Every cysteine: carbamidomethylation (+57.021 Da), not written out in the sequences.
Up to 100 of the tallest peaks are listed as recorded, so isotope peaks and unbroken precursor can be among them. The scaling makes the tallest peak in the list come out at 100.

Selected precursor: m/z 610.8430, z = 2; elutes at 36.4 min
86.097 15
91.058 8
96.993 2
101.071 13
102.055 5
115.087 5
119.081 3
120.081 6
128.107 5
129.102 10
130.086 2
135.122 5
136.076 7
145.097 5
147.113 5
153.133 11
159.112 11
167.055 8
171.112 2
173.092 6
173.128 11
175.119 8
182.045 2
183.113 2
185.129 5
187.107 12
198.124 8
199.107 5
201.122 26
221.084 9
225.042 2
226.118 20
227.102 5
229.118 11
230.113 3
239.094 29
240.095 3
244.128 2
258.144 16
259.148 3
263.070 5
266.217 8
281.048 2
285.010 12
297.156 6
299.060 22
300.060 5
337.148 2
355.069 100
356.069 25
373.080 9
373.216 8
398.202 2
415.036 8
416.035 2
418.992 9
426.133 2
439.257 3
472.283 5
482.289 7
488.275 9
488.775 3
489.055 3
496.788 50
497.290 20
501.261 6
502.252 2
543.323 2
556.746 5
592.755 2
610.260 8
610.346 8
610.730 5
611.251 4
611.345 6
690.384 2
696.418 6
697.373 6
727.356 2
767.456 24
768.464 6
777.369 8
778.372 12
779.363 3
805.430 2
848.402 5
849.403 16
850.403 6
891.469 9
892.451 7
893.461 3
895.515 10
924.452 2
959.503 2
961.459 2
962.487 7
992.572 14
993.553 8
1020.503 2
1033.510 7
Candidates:
* VEPQATISEIK[Label:13C(6)] (0.99)
PTMs: a heavy SILAC label on K11
Precursor error: -3.4 ppm
Bonds covered: 7 of 10
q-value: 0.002
Source protein: Very-long-chain enoyl-CoA reductase (Tecr, Q9CY27)
Residues: 23-33
Observed mass: 1219.671 Da
Order not fixed by the main ion series: V1-E2, T6-I7, S8-E9
Matched peaks: 86.097 Imm-L/I | 101.071 Imm-Q | 102.055 Imm-E | 135.122 y1-H2O | 153.133 y1 | 201.122 a2 | 229.118 b2 | 266.217 y2 | 297.156 internal PQA | 398.202 internal PQAT | 439.257 y8-H2O^2 | 482.289 y4 | 488.275 y9-NH3^2 | 488.775 y9-NH3^2+i | 496.788 y9^2 | 497.290 y9^2+i | 696.418 y6 | 767.456 y7 | 768.464 y7+i | 895.515 y8 | 992.572 y9

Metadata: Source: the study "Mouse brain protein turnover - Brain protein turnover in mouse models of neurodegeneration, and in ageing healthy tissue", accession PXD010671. Organism(s): Mus musculus. The study combines metabolic labelling of live mice with heavy lysine (K6) and proteomic profiling to measure protein turnover and abundance in brain and spinal cord. Mouse models of neurodegeneration (TgCRND8, App NL-F knockin, SOD1-G93A) at presymptomatic and symptomatic ages are compared with age-matched wild-type mice, and ageing wild-type mice are also compared. Recorded for this sample: medium: heavy lysine (13C6-lysine) diet. Digestion: trypsin. Acquisition: HCD on Q Exactive.